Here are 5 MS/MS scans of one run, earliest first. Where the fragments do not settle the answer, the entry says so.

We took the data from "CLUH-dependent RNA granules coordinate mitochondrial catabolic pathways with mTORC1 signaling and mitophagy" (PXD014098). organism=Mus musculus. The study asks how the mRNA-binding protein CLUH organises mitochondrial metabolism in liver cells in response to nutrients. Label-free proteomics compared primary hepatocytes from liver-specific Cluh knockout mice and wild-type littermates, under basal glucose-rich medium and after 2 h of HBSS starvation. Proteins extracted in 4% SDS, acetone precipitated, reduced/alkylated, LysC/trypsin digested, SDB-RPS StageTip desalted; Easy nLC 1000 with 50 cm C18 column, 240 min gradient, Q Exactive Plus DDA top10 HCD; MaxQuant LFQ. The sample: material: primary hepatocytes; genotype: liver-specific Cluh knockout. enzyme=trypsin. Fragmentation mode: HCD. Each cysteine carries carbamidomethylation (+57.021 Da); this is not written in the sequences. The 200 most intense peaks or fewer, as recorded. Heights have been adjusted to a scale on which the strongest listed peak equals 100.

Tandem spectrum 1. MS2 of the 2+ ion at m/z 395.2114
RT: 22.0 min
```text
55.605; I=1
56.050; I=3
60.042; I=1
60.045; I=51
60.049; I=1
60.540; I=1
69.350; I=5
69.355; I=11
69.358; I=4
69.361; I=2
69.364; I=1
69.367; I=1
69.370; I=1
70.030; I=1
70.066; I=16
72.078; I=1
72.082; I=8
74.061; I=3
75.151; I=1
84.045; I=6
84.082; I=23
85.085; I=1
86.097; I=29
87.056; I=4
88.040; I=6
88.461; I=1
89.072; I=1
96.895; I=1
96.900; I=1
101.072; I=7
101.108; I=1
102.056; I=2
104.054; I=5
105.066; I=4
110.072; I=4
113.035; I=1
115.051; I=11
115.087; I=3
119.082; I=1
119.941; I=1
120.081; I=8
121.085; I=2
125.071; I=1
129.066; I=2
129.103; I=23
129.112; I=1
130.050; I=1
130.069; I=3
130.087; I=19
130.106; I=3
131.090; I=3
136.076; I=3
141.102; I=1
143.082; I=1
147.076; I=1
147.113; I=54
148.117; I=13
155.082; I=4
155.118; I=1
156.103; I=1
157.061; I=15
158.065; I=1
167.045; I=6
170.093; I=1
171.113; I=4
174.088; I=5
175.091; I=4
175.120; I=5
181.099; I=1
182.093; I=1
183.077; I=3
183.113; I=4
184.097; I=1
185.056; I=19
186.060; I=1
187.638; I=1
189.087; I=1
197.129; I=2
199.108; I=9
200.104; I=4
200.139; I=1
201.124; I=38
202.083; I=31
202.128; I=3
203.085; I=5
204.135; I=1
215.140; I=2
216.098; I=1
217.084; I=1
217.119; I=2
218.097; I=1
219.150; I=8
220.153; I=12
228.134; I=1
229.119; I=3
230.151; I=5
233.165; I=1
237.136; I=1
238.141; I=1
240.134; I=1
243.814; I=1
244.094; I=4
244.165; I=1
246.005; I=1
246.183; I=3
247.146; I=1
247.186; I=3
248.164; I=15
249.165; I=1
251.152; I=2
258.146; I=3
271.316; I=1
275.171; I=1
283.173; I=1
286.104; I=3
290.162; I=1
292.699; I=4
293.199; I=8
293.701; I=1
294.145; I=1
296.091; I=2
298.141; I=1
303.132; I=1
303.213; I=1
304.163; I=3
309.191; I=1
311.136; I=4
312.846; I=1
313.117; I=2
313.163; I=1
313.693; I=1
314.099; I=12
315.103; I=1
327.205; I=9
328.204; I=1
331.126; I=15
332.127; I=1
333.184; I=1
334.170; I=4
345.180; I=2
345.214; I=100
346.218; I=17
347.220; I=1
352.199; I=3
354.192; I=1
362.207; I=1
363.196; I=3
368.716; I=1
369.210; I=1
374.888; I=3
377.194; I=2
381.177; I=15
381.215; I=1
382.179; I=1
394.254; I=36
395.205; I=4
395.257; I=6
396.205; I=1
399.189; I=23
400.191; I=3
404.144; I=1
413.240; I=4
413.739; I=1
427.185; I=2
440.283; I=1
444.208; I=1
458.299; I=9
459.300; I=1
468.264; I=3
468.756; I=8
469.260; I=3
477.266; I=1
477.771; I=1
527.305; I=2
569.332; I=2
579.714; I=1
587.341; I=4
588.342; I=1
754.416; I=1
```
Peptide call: no reliable match
Seems to contain ions of: SNEIPTK, charge 2, m/z 394.71; its peaks: y1 147.113, b2 202.083, b3 331.126, y3 345.214, b4 444.208, y4 458.299, y5 587.341

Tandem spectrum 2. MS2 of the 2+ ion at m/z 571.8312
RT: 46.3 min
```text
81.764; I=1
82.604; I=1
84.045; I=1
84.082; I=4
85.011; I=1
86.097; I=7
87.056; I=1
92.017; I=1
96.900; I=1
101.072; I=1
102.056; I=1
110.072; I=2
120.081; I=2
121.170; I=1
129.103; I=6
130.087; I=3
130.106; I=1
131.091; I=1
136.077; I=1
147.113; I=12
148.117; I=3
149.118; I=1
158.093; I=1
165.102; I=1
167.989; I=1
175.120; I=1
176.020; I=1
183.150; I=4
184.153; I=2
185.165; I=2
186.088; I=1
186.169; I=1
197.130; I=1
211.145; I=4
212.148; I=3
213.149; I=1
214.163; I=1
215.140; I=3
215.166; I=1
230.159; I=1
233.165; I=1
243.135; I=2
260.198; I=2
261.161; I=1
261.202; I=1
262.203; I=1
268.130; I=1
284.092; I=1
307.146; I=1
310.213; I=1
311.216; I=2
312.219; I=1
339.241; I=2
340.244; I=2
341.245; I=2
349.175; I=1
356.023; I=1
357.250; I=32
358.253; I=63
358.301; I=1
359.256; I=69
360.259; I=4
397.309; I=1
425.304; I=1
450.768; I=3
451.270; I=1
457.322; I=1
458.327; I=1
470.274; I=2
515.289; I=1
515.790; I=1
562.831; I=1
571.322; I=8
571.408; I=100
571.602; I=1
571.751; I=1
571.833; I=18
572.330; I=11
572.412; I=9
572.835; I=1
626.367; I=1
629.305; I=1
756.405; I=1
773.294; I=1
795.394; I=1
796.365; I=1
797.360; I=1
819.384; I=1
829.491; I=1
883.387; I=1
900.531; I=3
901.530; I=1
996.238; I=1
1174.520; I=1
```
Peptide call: no confident match

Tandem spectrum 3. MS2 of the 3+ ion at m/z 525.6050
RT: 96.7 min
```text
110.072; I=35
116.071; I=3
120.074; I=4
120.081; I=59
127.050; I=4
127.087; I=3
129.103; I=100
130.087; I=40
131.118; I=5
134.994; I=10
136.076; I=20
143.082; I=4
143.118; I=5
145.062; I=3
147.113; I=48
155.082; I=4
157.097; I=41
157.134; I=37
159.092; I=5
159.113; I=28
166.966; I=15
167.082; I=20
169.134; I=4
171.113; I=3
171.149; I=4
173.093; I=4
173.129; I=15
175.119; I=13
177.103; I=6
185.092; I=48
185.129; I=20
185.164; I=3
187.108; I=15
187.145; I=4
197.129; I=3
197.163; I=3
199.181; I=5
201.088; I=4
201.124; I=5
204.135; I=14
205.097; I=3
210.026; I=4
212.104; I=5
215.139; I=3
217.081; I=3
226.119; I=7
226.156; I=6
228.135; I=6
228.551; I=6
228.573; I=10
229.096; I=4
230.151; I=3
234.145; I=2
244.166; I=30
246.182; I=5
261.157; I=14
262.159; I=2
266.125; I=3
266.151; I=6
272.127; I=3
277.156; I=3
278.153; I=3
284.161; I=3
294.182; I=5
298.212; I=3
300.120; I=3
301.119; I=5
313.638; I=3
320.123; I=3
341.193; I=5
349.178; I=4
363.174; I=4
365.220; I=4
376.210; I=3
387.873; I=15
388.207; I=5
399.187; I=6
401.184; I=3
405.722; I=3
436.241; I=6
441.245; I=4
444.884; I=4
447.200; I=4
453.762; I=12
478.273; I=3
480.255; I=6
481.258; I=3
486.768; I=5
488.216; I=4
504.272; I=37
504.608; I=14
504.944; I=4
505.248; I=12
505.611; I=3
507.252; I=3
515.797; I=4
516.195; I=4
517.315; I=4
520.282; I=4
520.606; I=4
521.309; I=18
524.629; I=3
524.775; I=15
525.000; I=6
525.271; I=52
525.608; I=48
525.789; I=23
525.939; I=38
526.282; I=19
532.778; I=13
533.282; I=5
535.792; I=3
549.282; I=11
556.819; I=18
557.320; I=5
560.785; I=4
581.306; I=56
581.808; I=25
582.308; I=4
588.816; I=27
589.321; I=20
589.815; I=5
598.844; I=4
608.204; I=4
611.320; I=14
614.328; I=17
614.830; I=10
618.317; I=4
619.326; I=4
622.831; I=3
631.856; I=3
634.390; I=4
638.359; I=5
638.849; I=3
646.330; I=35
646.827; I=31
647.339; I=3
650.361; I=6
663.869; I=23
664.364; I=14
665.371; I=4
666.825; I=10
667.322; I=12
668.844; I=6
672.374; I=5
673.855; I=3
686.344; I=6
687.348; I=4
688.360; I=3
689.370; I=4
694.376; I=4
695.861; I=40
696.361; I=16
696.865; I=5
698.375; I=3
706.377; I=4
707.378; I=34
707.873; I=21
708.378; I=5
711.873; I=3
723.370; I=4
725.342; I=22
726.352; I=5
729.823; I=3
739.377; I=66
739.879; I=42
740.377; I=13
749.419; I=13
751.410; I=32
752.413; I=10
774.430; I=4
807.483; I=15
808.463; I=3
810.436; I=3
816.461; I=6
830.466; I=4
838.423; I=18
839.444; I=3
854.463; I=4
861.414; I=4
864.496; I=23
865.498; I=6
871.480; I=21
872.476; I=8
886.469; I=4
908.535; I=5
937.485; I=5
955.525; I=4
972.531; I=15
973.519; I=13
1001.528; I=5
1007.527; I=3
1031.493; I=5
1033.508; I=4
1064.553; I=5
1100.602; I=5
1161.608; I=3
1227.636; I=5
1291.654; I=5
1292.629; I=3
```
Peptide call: no reliable match

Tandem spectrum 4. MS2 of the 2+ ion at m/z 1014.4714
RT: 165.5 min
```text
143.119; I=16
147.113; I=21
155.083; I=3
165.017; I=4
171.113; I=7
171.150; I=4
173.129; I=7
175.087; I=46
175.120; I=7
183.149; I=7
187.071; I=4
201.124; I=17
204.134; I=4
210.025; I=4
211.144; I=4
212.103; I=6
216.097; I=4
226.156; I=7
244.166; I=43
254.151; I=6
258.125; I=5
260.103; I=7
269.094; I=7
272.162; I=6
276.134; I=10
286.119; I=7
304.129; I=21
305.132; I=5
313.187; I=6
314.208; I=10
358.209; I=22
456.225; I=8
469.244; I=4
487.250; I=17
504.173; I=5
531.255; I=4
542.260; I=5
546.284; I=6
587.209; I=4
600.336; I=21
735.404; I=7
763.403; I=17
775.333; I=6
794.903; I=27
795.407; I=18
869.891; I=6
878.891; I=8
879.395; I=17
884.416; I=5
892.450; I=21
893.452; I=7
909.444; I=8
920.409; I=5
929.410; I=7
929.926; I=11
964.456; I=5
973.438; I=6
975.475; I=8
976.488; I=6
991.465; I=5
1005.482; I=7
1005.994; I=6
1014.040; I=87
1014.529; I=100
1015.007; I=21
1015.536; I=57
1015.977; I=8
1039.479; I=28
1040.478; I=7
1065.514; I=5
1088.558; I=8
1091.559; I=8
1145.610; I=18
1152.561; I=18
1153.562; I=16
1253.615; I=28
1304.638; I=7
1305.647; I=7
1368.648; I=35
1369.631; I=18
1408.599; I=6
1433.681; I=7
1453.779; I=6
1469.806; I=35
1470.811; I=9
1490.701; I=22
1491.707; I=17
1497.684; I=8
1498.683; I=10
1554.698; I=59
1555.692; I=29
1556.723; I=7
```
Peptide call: unassigned

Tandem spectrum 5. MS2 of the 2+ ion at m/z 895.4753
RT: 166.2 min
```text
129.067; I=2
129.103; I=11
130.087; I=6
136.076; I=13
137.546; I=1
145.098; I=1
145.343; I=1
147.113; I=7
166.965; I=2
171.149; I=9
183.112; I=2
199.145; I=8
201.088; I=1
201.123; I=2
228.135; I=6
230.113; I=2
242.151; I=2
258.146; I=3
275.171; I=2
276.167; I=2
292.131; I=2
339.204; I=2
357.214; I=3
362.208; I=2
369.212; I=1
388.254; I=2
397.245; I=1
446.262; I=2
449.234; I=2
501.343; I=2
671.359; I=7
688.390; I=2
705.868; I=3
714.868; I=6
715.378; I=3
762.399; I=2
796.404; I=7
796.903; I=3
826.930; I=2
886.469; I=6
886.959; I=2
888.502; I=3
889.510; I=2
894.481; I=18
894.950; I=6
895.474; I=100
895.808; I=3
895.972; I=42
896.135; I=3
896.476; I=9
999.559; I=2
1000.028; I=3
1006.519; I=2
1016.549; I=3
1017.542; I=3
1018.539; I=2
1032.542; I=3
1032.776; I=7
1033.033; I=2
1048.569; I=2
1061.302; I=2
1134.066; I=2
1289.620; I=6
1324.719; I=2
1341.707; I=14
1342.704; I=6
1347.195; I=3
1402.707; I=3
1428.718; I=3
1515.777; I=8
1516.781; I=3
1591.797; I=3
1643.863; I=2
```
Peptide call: no confident match